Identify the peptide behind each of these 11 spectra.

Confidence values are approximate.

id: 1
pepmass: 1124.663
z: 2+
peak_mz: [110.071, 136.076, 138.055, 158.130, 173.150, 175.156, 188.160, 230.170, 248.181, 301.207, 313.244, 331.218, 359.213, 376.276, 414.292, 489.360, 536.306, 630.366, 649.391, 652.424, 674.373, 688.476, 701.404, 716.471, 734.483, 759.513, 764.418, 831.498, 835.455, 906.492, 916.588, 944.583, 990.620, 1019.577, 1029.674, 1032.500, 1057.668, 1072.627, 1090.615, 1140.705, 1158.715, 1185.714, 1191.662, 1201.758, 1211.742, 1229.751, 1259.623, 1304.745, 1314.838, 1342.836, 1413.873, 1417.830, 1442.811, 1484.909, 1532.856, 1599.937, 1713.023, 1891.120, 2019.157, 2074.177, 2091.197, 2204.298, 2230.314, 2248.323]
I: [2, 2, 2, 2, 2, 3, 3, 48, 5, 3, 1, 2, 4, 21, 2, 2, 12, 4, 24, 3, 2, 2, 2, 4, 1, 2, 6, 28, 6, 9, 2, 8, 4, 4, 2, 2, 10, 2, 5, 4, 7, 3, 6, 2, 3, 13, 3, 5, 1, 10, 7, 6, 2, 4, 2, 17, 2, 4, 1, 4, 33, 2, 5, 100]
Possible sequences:
* (tmt)-EK(tmt)DILTAIAADLC(cam)K(tmt)	99%
Matched intensity: 78% | Organism: Homo sapiens | Precursor neutral mass: 2247.311 Da
Labelled peaks:
376.276 → y1
536.306 → y2
649.391 → y3
764.418 → y4
835.455 → y5
906.492 → y6
1019.577 → y7
1090.615 → y8
1191.662 → y9
1304.745 → y10
1417.830 → y11
1532.856 → y12
359.213 → b1
716.471 → b2
831.498 → b3
944.583 → b4
1057.668 → b5
1158.715 → b6
1229.751 → b7
1342.836 → b8
1413.873 → b9
1484.909 → b10
1599.937 → b11
1713.023 → b12
1140.705 → b6-H2O
1211.742 → b7-H2O
331.218 → a1
688.476 → a2
916.588 → a4
1029.674 → a5
1201.758 → a7
1314.838 → a8
2248.323 → precursor
230.170 → cleaved tag

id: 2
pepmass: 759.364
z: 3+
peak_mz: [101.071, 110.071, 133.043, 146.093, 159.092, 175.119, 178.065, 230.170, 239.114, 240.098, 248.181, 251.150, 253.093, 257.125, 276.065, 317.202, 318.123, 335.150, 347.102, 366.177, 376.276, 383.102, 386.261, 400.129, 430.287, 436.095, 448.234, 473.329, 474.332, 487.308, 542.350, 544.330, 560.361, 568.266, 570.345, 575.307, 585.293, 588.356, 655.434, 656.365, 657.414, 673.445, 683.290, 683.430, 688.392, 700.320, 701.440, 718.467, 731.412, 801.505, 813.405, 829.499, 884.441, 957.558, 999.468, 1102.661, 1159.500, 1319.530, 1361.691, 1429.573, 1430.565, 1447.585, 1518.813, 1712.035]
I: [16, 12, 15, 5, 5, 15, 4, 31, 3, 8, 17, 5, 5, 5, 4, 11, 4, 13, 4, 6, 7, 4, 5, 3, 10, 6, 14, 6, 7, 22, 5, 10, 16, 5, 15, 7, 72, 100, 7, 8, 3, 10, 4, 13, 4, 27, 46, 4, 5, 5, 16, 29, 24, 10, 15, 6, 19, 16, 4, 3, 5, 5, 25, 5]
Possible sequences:
* (tmt)-SLGTIQQC(cam)C(cam)DAIDHLC(cam)R	99%
Matched intensity: 80% | Organism: Homo sapiens | Precursor neutral mass: 2275.070 Da
Labelled peaks:
175.119 → y1
335.150 → y2
448.234 → y3
585.293 → y4
700.320 → y5
813.405 → y6
884.441 → y7
999.468 → y8
1159.500 → y9
1319.530 → y10
1447.585 → y11
317.202 → b1
430.287 → b2
487.308 → b3
588.356 → b4
701.440 → b5
829.499 → b6
957.558 → b7
318.123 → y2-NH3
568.266 → y4-NH3
683.290 → y5-NH3
1429.573 → y11-H2O
1430.565 → y11-NH3
570.345 → b4-H2O
683.430 → b5-H2O
560.361 → a4
673.445 → a5
801.505 → a6
251.150 → internal-HL
253.093 → internal-DH
257.125 → internal-QQ
276.065 → internal-C(cam)D
347.102 → internal-C(cam)DA
366.177 → internal-IDH
436.095 → internal-C(cam)C(cam)D
101.071 → Q immonium
110.071 → H immonium
133.043 → C(cam) immonium
230.170 → cleaved tag

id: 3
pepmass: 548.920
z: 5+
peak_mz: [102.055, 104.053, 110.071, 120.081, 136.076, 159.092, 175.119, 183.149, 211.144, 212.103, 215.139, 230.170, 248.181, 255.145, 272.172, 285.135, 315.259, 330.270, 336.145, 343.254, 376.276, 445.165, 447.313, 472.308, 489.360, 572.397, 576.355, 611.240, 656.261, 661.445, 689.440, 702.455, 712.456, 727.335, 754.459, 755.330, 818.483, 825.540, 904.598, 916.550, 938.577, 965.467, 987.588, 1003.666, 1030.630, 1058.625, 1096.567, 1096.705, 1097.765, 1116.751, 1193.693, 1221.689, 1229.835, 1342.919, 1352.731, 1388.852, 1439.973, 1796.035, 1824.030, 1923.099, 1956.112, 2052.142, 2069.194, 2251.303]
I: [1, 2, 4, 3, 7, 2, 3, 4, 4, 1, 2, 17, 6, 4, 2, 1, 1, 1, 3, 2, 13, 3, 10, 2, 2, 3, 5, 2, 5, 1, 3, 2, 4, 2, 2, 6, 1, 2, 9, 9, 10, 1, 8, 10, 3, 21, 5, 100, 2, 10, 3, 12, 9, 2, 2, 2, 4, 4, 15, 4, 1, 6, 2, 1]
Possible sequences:
* (tmt)-K(tmt)DVDAAYMNK(tmt)VELEAK(tmt)	99%
Matched intensity: 38% | Precursor neutral mass: 2739.564 Da
Labelled peaks:
376.276 → y1
447.313 → y2
576.355 → y3
689.440 → y4
818.483 → y5
1388.852 → y8
702.455 → b2
916.550 → b4
987.588 → b5
1058.625 → b6
1221.689 → b7
1352.731 → b8
1824.030 → b10
1923.099 → b11
2052.142 → b12
1030.630 → a6
1193.693 → a7
1796.035 → a10
102.055 → E immonium
104.053 → M immonium
136.076 → Y immonium
230.170 → cleaved tag

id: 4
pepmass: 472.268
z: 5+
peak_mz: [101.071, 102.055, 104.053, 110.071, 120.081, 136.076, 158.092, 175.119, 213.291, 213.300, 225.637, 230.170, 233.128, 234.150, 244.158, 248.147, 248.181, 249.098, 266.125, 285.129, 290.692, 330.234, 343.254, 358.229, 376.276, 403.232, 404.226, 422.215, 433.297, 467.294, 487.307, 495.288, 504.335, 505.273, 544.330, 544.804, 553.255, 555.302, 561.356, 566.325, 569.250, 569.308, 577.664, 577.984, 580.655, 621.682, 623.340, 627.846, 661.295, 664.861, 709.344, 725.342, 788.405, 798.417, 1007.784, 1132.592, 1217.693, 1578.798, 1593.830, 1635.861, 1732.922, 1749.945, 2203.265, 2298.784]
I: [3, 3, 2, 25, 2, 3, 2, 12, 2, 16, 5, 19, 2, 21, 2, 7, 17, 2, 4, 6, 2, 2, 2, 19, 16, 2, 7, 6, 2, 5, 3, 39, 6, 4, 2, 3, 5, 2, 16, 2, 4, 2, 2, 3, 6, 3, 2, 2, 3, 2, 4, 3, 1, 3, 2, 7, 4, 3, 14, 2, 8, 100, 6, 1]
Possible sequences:
* (tmt)-QHIPYREDK(tmt)NLTGTAR	90%
Matched intensity: 56% | Organism: Homo sapiens | Precursor neutral mass: 2356.304 Da
Labelled peaks:
175.119 → y1
404.226 → y4
505.273 → y5
1749.945 → y13
621.682 → y14³⁺
358.229 → b1
495.288 → b2
248.147 → b2²⁺
580.655 → b10³⁺
158.092 → y1-NH3
1635.861 → y12-NH3
1732.922 → y13-NH3
330.234 → a1
467.294 → a2
661.295 → internal-PYRED
101.071 → Q immonium
102.055 → E immonium
110.071 → H immonium
136.076 → Y immonium
230.170 → cleaved tag

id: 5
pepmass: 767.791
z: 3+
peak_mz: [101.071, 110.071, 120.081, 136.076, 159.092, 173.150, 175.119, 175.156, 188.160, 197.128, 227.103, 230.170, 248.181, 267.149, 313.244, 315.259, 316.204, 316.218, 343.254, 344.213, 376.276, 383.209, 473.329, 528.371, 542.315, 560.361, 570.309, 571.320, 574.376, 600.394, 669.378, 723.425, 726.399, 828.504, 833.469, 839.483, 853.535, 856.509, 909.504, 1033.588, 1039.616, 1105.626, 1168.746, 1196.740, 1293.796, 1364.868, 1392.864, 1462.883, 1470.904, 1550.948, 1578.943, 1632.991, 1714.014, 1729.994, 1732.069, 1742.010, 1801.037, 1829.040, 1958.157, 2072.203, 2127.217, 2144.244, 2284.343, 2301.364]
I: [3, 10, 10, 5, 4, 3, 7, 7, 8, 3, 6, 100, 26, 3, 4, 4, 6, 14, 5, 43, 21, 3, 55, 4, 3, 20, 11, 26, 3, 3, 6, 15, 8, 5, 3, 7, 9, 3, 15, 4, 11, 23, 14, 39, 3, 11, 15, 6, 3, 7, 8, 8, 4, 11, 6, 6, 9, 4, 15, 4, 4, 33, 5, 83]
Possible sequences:
* (tmt)-NPEVGLK(tmt)PVWYSPK(tmt)	99%
Matched intensity: 74% | Organism: Homo sapiens | Precursor neutral mass: 2300.351 Da
Labelled peaks:
376.276 → y1
473.329 → y2
560.361 → y3
723.425 → y4
909.504 → y5
1105.626 → y7
1462.883 → y8
1632.991 → y10
1732.069 → y11
1958.157 → y13
344.213 → b1
570.309 → b3
669.378 → b4
726.399 → b5
839.483 → b6
1196.740 → b7
1293.796 → b8
1392.864 → b9
1578.943 → b10
1742.010 → b11
1829.040 → b12
316.218 → a1
542.315 → a3
1168.746 → a7
1364.868 → a9
1550.948 → a10
1714.014 → a11
1801.037 → a12
2301.364 → precursor
197.128 → internal-PV
227.103 → internal-PE
383.209 → internal-PVW
528.371 → internal-GLK(tmt)
853.535 → internal-PEVGLK(tmt)
136.076 → Y immonium
159.092 → W immonium
230.170 → cleaved tag

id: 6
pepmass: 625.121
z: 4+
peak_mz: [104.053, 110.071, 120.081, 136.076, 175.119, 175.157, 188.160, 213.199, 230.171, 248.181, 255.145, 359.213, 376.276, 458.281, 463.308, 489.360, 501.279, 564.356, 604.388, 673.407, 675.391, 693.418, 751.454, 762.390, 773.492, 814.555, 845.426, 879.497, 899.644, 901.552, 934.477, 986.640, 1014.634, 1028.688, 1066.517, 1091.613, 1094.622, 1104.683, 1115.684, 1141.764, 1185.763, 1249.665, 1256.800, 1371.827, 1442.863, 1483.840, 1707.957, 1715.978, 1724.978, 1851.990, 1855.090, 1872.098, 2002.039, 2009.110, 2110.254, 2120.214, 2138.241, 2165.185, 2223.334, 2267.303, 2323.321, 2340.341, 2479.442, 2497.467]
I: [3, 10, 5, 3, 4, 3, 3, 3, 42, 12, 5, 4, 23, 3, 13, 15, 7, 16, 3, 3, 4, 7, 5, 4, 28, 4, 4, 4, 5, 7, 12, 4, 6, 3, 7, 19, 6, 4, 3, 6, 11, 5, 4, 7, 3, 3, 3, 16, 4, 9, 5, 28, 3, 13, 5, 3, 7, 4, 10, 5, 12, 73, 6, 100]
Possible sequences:
* (tmt)-AK(tmt)DQLTC(cam)NK(tmt)FDLK(tmt)	99%
Matched intensity: 40% | Organism: Homo sapiens | Precursor neutral mass: 2496.455 Da
Labelled peaks:
376.276 → y1
489.360 → y2
604.388 → y3
751.454 → y4
1483.840 → y8
1724.978 → y10
773.492 → b3
901.552 → b4
1014.634 → b5
1115.684 → b6
2009.110 → b11
1707.957 → y10-NH3
986.640 → a5
2497.467 → precursor
120.081 → F immonium
230.171 → cleaved tag

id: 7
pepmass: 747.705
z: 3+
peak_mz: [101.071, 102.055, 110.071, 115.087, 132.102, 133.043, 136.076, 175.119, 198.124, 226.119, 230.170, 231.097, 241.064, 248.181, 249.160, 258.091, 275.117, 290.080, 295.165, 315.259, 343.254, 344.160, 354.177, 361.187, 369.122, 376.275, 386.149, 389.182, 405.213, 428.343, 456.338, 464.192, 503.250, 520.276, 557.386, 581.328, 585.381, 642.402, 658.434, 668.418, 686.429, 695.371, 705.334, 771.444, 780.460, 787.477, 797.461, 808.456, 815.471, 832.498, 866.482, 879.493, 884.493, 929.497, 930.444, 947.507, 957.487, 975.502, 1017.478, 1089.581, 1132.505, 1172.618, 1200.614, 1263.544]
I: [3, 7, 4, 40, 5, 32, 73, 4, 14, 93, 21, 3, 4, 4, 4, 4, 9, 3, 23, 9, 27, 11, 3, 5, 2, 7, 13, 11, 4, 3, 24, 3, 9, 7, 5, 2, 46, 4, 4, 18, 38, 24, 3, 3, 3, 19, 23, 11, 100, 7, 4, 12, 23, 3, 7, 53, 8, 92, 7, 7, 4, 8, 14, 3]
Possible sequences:
* (tmt)-FFGNLAVMDSPQQIC(cam)ER	90%
Matched intensity: 14% | Organism: Homo sapiens | Precursor neutral mass: 2240.093 Da
Labelled peaks:
175.119 → y1
464.192 → y3
705.334 → y5
930.444 → y7
1017.478 → y8
1132.505 → y9
1263.544 → y10
581.328 → b3
695.371 → b4
808.456 → b5
879.493 → b6
780.460 → a5
101.071 → Q immonium
102.055 → E immonium
133.043 → C(cam) immonium
230.170 → cleaved tag

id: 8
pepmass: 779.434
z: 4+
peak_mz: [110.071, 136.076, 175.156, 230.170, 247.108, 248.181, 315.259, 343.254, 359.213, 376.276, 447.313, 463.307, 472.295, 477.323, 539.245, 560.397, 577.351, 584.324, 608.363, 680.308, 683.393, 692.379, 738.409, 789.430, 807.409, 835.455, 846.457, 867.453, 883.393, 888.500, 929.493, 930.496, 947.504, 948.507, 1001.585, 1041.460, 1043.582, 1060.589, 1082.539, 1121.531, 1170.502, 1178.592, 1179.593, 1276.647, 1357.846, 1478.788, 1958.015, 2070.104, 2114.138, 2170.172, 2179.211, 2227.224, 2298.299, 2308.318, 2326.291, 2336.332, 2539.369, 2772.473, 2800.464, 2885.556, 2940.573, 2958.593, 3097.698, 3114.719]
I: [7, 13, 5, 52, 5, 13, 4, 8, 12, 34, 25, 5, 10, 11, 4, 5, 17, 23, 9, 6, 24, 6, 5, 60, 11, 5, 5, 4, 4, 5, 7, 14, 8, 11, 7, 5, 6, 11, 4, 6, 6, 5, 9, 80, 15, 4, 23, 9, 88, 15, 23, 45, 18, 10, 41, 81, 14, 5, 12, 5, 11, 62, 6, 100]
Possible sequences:
* (tmt)-LEYGDNAEK(tmt)YK(tmt)DLVPDNSK(tmt)	99%
Matched intensity: 47% | Organism: Homo sapiens | Precursor neutral mass: 3113.707 Da
Labelled peaks:
376.276 → y1
463.307 → y2
577.351 → y3
789.430 → y5
888.500 → y6
1001.585 → y7
2308.318 → y14
2772.473 → y18
343.254 → b1
472.295 → b2
692.379 → b4
807.409 → b5
1121.531 → b8
1478.788 → b9
2114.138 → b12
2227.224 → b13
2326.291 → b14
315.259 → a1
2298.299 → a14
3114.719 → precursor
136.076 → Y immonium
230.170 → cleaved tag

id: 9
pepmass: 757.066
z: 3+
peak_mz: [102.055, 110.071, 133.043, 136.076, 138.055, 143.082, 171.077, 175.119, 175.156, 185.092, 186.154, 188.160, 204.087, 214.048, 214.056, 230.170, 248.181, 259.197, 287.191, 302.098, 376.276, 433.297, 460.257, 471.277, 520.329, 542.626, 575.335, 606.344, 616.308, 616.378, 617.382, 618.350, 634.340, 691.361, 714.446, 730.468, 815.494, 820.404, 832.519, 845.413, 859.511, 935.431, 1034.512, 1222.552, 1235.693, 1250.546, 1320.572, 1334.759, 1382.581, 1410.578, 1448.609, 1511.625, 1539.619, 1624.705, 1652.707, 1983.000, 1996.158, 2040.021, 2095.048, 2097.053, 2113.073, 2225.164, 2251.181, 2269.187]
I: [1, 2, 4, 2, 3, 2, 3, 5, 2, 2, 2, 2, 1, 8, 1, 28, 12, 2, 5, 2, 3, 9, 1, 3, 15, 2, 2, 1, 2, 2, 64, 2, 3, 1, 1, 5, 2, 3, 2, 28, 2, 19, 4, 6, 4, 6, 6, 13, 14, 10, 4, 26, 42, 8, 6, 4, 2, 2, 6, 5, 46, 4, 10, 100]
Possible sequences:
* (tmt)-GPSYGEDVSNTTTAQK(tmt)R	90%
Matched intensity: 34% | Organism: Homo sapiens | Precursor neutral mass: 2268.176 Da
Labelled peaks:
175.119 → y1
832.519 → y5
1235.693 → y9
618.350 → y9²⁺
1334.759 → y10
1983.000 → y16
287.191 → b1
471.277 → b3
634.340 → b4
691.361 → b5
820.404 → b6
935.431 → b7
714.446 → y4-NH3
815.494 → y5-NH3
259.197 → a1
606.344 → a4
2269.187 → precursor
102.055 → E immonium
136.076 → Y immonium
230.170 → cleaved tag

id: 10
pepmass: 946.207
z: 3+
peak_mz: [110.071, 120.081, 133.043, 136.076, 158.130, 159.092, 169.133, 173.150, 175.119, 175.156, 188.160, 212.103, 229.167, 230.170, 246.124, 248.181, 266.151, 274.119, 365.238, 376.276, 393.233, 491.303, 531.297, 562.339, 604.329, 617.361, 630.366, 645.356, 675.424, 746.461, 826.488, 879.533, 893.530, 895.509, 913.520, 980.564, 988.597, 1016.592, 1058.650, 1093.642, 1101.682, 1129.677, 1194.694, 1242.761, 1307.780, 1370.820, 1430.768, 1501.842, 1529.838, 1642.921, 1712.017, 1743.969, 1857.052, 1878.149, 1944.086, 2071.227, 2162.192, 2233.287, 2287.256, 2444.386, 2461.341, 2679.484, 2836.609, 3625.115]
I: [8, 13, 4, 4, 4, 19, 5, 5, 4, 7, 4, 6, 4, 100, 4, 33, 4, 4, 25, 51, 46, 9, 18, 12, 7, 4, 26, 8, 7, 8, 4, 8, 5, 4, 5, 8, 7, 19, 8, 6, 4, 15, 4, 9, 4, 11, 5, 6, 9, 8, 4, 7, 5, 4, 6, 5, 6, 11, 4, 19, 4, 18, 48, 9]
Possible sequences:
* (tmt)-YPNPEEGK(tmt)GVLTLSFALADK(tmt)	99%
Matched intensity: 59% | Organism: Homo sapiens | Precursor neutral mass: 2835.599 Da
Labelled peaks:
376.276 → y1
491.303 → y2
562.339 → y3
675.424 → y4
746.461 → y5
893.530 → y6
980.564 → y7
1093.642 → y8
1194.694 → y9
1307.780 → y10
1878.149 → y14
2233.287 → y17
2444.386 → y19
393.233 → b1
604.329 → b3
1430.768 → b9
1529.838 → b10
1642.921 → b11
1743.969 → b12
1857.052 → b13
1944.086 → b14
2162.192 → b16
2461.341 → b19
365.238 → a1
1501.842 → a10
2836.609 → precursor
120.081 → F immonium
136.076 → Y immonium
230.170 → cleaved tag

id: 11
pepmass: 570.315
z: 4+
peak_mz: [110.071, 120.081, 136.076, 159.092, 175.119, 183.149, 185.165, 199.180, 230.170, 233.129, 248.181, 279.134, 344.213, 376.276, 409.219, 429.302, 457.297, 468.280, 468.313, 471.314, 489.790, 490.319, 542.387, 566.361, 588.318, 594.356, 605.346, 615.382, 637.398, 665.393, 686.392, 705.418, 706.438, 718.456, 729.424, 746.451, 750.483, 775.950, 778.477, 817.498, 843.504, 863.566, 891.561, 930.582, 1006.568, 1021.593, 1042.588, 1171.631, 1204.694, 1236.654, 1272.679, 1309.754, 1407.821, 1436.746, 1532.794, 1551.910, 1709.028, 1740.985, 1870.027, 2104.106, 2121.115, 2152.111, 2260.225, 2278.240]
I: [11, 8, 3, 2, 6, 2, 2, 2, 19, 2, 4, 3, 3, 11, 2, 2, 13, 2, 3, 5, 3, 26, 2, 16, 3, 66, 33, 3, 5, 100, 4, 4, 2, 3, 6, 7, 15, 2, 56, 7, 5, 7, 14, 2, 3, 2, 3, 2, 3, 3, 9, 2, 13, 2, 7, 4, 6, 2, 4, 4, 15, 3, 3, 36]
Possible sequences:
* (tmt)-RVFNPYTEFK(tmt)EFSR	90%
Matched intensity: 21% | Organism: Homo sapiens | Precursor neutral mass: 2277.231 Da
Labelled peaks:
175.119 → y1
409.219 → y3
1042.588 → y6
1171.631 → y7
1272.679 → y8
1532.794 → y10
746.451 → b4
843.504 → b5
1006.568 → b6
1236.654 → b8
1740.985 → b10
1870.027 → b11
468.313 → b2-NH3
615.382 → b3-NH3
729.424 → b4-NH3
718.456 → a4
2278.240 → precursor
120.081 → F immonium
136.076 → Y immonium
230.170 → cleaved tag

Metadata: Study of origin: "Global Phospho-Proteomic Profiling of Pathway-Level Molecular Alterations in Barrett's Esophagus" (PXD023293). Biological source: Homo sapiens. The digesting enzyme was trypsin. Source instrument: Q Exactive HF-X. Note that fragments of known charge are reported as if singly charged.